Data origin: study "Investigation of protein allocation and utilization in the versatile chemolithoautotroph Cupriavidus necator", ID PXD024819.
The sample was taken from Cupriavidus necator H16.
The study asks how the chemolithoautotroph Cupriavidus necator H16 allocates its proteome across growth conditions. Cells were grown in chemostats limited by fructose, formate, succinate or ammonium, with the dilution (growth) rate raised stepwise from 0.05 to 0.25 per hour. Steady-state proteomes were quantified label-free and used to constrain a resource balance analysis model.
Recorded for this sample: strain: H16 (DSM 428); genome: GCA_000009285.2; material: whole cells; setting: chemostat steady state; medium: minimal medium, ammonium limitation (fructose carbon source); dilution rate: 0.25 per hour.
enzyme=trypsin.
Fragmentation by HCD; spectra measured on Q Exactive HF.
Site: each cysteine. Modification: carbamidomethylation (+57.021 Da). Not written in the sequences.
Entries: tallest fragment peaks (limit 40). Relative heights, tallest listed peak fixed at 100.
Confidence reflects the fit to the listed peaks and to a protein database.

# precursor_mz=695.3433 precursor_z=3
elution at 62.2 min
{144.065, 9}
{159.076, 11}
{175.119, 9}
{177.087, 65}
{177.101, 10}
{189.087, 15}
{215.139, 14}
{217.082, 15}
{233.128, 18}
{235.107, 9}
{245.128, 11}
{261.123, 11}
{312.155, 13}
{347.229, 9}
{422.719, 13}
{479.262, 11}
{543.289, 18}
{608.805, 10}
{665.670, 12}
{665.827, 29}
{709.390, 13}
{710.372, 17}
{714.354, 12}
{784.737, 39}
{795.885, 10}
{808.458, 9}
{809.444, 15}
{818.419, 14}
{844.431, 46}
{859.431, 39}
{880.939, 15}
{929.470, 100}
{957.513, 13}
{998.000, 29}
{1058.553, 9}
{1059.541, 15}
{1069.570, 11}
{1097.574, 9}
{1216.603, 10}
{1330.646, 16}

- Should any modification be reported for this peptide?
  Yes, it is modified: oxidation on M10.

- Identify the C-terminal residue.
  Residue: alanine (A).

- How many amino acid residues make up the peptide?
  Length: 18 residues.

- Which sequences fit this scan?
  {"IETRFPDPLM[Oxidation]NPYLGFSA": "99%"}

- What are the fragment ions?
  159.076: y2-H2O+
177.087: y2+
215.139: a2+
608.805: b10++
665.827: b11++
714.354: b12++
795.885: b13++
859.431: b7+
880.939: b15++
1069.570: b9+
1216.603: b10+
1330.646: b11+

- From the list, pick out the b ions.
  b7, b9, b10, b11, b12, b13 and b15.

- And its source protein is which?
  Glutamine synthetase (glnA1, Q0K990), residues 359 to 376.

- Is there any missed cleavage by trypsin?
  1: after R4.

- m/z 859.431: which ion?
  The signal at m/z 859.431 is annotated b7+: the first 7 residues (IETRFPD), charge 1+.